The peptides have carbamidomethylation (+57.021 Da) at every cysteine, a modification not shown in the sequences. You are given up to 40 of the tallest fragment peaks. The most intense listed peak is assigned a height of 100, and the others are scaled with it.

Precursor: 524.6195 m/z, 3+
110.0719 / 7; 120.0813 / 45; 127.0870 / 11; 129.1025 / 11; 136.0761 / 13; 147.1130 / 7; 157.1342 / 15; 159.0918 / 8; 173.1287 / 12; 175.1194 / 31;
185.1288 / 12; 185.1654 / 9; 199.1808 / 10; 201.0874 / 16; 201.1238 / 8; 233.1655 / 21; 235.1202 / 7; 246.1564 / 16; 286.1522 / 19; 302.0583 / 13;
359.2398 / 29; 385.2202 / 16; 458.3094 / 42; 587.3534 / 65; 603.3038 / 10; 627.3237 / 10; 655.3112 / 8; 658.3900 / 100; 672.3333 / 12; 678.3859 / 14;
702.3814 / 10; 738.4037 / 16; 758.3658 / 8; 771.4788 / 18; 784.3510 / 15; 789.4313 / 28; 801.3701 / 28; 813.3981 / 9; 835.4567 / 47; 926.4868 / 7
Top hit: NK[Carbamyl]VTDAEIAEVLAR
Confidence: 60%
Competing matches: [Carbamyl]-NKVTDAEIAEVLAR 25%
Taxon: Enterobacter cloacae | Measured neutral mass: 1570.837 Da
Ions assigned for the leading candidate: 157.1342: internal-IA-CO; 173.1287: internal-VT-CO; 175.1194: y1; 185.1288: internal-IA; 201.0874: internal-AE; 201.1238: internal-VT; 246.1564: y2; 286.1522: b2; 359.2398: y3; 385.2202: b3; 458.3094: y4; 587.3534: y5; 655.3112: b6-NH3; 658.3900: y6; 672.3333: b6; 771.4788: y7; 784.3510: b7-NH3; 801.3701: b7

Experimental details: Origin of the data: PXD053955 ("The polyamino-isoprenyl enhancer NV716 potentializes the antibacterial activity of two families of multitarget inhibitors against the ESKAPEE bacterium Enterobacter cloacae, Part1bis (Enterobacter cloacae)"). The sample material stems from Enterobacter cloacae. Experimental condition: strain: ATCC 23355; material: cell lysate; extract: streptavidin enrichment of click-labelled proteins. Protein digestion was performed with trypsin. Data were collected on Q Exactive Plus. Multiply charged fragments may be listed at their singly charged m/z, since the data were charge-deconvoluted.